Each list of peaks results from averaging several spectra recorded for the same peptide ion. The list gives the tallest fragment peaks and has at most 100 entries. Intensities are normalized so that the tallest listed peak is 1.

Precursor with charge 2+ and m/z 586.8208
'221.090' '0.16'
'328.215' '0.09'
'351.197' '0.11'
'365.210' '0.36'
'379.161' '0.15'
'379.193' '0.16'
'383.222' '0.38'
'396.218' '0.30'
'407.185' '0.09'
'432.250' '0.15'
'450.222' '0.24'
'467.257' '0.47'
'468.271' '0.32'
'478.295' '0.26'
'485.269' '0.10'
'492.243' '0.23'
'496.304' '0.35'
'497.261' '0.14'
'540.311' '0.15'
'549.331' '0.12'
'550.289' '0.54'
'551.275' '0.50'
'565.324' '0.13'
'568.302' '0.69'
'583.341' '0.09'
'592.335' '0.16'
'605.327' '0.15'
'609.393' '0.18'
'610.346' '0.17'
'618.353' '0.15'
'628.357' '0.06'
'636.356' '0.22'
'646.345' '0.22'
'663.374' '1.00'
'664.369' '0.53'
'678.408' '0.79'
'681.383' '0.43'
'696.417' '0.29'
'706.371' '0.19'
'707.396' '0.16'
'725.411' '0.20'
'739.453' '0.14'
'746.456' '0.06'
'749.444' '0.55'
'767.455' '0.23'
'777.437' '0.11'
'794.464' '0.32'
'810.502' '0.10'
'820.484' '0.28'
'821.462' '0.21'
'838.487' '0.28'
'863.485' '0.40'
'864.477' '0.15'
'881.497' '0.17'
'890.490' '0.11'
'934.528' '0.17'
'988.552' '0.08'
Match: ANPLATILSAAM (prob. 99%)
Elemental formula: C51H89N13O16S; Backbone bonds with an ion: 8 of 11; Stretches of unproven order: A1-P3, A11-M12
Fragment annotation:
221.090  y2
328.215  int TIL
379.161  y4
379.193  b4-NH3
383.222  int PLAT
396.218  b4
450.222  b5-NH3
467.257  b5
492.243  y5
496.304  int PLATI
540.311  a6
550.289  b6-H2O
551.275  b6-NH3
568.302  b6
605.327  y6
609.393  int PLATIL
663.374  b7-H2O
664.369  b7-NH3
681.383  b7
706.371  y7
794.464  b8
863.485  b9-H2O
864.477  b9-NH3
881.497  b9
890.490  y9
934.528  b10-H2O

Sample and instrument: The sample was sourced from Zea mays. Fragmentation type: CID.